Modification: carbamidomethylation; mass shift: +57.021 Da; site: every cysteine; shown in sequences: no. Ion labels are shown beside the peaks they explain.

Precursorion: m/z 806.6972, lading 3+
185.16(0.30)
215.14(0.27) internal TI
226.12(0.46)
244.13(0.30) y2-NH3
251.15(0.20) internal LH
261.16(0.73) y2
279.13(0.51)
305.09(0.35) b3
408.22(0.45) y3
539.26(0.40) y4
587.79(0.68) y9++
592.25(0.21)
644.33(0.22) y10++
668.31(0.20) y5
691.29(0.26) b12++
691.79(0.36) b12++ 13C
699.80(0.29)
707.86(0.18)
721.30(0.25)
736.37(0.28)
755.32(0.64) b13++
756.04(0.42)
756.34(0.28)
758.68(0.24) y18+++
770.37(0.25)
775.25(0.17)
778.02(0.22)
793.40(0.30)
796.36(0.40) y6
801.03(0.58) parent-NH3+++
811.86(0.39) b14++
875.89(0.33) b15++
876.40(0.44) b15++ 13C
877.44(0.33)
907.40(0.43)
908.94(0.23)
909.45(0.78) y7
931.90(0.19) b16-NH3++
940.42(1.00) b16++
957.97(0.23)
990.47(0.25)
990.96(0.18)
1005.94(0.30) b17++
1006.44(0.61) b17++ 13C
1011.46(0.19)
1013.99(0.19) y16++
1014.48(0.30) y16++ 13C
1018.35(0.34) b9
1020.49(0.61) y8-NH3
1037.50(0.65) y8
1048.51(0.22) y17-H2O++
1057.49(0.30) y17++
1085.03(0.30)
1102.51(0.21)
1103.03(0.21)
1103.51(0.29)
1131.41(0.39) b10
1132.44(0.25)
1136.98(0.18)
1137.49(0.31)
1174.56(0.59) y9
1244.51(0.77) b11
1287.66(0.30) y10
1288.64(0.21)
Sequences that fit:
1. SGCSNCHNTILHQLQEMFNK 0.99
PTMs: only the fixed ones | Elemental formula: C99H156N32O33S3 | Calculated mass: 2417.0675 Da | Explained intensity: 65% | Bonds covered: 13 of 19 | Source protein: Mediator of RNA polymerase II transcription subunit 14 (MED14, O60244) | Location: 842-861 | Species: Homo sapiens | Observed mass: 2417.070 Da | Stretches of unproven order: S1-G2, N5-T9, N19-K20

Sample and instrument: The sample under study is from Homo sapiens. Sample details: strain: LoVo. Fragmentation was carried out by HCD.